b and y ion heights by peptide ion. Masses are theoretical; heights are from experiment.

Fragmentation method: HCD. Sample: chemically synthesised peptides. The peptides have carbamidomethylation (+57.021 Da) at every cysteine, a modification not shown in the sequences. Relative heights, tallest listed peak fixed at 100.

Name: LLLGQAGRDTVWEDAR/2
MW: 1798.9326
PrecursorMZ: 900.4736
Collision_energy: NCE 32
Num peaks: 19
175.1190 11 y1
227.1754 9 b2
246.1561 100 y2
361.1830 8 y3
490.2256 2 y4
638.3074 2 y11^2+
676.3049 4 y5
730.8475 2 y13^2+
775.3734 2 y6
787.3895 1 y14^2+
809.4992 2 b8
876.4210 11 y7
924.5261 11 b9
991.4479 4 y8
1124.6422 4 b11
1310.7216 2 b12
1439.7642 5 b13
1554.7911 47 b14
1625.8282 2 b15

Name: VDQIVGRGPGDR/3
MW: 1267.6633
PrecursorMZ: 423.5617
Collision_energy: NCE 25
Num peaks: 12
175.1190 6 y1
215.1026 12 b2
329.1750 1 y6^2+
343.1612 8 b3
357.6857 17 y7^2+
407.2199 39 y8^2+
444.2201 1 y4
456.2453 2 b4
463.7620 38 y9^2+
501.2416 2 y5
527.7913 73 y10^2+
585.3047 100 y11^2+

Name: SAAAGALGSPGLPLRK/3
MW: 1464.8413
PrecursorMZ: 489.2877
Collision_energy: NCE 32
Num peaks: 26
147.1128 3 y1
159.0764 98 b2
230.1135 66 b3
257.1790 6 y4^2+
301.1506 8 b4
303.2139 3 y2
390.7581 59 y7^2+
416.2980 1 y3
429.2092 3 b6
434.2742 14 y8^2+
462.7849 21 y9^2+
513.3508 64 y4
519.3269 27 y10^2+
554.8455 9 y11^2+
583.3562 40 y12^2+
599.3148 1 b8
618.8748 23 y13^2+
626.4348 6 y5
654.3933 22 y14^2+
683.4563 16 y6
689.9119 1 y15^2+
780.5090 100 y7
867.5411 18 y8
924.5625 54 y9
1037.6466 11 y10
1165.7052 2 y12

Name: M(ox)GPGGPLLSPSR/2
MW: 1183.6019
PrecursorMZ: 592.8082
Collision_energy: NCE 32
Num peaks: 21
175.1190 10 y1
205.0641 23 b2
262.1510 2 y2
302.1169 5 b3
359.1384 8 b4
359.2037 34 y3
385.2320 11 y7^2+
413.7427 3 y8^2+
416.1598 15 b5
446.2358 75 y4
490.7798 100 y10^2+
519.2905 12 y11^2+
559.3198 37 y5
626.2966 4 b7
672.4039 9 y6
739.3807 4 b8
769.4567 92 y7
826.4781 44 y8
883.4996 44 y9
980.5524 49 y10
1037.5739 23 y11

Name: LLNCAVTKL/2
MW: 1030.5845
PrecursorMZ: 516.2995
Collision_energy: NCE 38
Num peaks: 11
132.1019 11 y1
227.1754 73 b2
260.1969 89 y2
341.2183 12 b3
361.2445 97 y3
460.3130 43 y4
531.3501 39 y5
572.2861 3 b5
691.3807 30 y6
805.4236 100 y7
918.5077 37 y8

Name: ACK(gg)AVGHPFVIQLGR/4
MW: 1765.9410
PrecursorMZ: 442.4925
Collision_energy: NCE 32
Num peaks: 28
173.1159 3 y3^2+
175.1190 22 y1
232.0750 21 b2
232.1404 50 y2
237.1452 2 y4^2+
237.6101 1 b3^2+
293.6872 1 y5^2+
345.2245 100 y3
419.7031 12 b7^2+
465.2820 3 y8^2+
468.2294 7 b8^2+
473.2831 78 y4
474.2129 14 b3
541.7637 44 b9^2+
545.2501 6 b4
586.3671 13 y5
591.2979 34 b10^2+
611.8564 2 y11^2+
644.3185 7 b5
647.3749 2 y12^2+
647.8399 5 b11^2+
685.4355 5 y6
701.3399 3 b6
832.5040 2 y7
838.3988 20 b7
929.5567 9 y8
1082.5200 4 b9
1181.5884 4 b10

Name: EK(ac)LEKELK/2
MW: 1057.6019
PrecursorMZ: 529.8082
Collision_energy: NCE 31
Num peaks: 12
147.1128 77 y1
260.1969 75 y2
300.1554 41 b2
389.2395 21 y3
413.2395 8 b3
465.2870 29 y7^2+
517.3344 32 y4
646.3770 42 y5
670.3770 6 b5
759.4611 100 y6
799.4196 35 b6
912.5037 25 b7

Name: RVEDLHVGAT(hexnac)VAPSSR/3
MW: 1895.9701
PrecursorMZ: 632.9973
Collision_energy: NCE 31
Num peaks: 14
175.1190 2 y1
375.6983 100 b6^2+
425.2325 27 b7^2+
446.2358 22 y4
453.7432 24 b8^2+
489.2618 23 b9^2+
500.2463 47 b4
517.2729 33 y5
613.3304 39 b5
616.3413 23 y6
750.3893 27 b6
818.4205 2 b14^2+
849.4577 2 b7
1048.5270 6 y9